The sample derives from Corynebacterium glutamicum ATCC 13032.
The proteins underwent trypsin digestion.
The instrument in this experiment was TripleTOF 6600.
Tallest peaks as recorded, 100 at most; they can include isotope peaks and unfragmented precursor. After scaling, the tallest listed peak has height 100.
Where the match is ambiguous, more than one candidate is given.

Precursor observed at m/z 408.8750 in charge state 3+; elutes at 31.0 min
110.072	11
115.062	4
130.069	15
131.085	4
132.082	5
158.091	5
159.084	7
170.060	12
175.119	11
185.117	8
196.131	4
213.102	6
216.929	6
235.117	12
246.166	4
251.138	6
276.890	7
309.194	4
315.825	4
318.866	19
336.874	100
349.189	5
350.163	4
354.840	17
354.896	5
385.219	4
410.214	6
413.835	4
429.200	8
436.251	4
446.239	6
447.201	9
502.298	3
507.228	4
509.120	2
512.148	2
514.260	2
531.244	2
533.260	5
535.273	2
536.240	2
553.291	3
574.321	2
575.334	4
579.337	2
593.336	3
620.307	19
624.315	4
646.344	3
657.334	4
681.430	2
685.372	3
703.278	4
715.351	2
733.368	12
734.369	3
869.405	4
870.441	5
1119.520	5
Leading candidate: WAPHLSSPSSR
Probability: 0.99
Other candidates: none
Chemical formula: C54H81N17O16; Monoisotopic mass: 1223.6047 Da; Precursor error: -1.3 ppm; Bond coverage: 6 of 10; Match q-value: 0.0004; Species: Corynebacterium glutamicum
Assignments: 110.072 [immonium H], 158.091 [y1-NH3], 175.119 [y1], 349.189 [y3], 446.239 [y4], 533.260 [y5], 620.307 [y6], 870.441 [y8]